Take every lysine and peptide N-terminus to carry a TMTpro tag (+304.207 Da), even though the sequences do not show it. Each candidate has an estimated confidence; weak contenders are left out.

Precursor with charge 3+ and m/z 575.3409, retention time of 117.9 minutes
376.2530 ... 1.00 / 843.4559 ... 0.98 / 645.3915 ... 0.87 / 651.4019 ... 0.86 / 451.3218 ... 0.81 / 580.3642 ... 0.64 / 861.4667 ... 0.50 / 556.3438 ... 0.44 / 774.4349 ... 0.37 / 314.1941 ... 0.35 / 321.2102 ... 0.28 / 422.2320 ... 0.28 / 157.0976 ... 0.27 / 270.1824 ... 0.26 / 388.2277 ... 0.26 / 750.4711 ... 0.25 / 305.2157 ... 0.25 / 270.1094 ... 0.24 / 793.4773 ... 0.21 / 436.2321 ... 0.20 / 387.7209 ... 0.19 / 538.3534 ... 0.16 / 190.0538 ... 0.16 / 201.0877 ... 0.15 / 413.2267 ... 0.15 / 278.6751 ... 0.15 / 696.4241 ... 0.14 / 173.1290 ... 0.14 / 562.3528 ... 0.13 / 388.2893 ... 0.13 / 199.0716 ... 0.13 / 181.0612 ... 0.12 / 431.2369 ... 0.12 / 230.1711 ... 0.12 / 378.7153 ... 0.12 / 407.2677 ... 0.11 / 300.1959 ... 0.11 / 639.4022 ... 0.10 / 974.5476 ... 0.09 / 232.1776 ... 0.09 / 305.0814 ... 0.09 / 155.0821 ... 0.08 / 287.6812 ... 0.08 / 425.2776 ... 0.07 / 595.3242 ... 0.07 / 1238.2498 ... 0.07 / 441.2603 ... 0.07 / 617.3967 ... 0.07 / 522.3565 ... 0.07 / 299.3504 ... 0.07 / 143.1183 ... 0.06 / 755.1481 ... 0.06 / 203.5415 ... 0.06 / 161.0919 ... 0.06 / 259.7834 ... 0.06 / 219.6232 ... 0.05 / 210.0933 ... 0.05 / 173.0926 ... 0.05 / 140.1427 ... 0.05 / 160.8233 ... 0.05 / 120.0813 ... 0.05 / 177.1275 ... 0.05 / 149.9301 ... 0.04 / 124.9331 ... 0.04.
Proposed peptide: APTAESLVAEK (99%)
Elemental formula: C64[13C]14H132N14[15N]4O24; Calculated mass: 1723.0013 Da; Precursor mass error: -0.2 ppm; Cleavages seen: 8 of 10; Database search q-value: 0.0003; Protein: IQ motif and SEC7 domain-containing protein 3 (Iqsec3, Q3TES0); Residues: 355-365; Species: Mus musculus; Observed mass: 1723.001 Da; Order taken from the database: P2-A4
Ions assigned: 376.2530 [b1], 843.4559 [b6-H2O], 645.3915 [b4], 651.4019 [y3], 451.3218 [y1], 580.3642 [y2], 861.4667 [b6], 556.3438 [b3-H2O], 774.4349 [b5], 750.4711 [y4], 305.2157 [intact tag], 201.0877 [internal-AE], 562.3528 [y2-H2O], 974.5476 [b7], 155.0821 [internal-TA-H2O], 617.3967 [a4], 173.0926 [internal-TA]

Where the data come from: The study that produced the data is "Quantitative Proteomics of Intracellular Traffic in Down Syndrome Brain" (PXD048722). The sample is from Mus musculus. Sample conditions: strain: Ts65Dn x B6C3F1 offspring; material: cerebral cortex synaptic fraction; extract: Triton-insoluble synaptic fraction. The peptides come from proteins digested with trypsin. Which instrument? Orbitrap Fusion.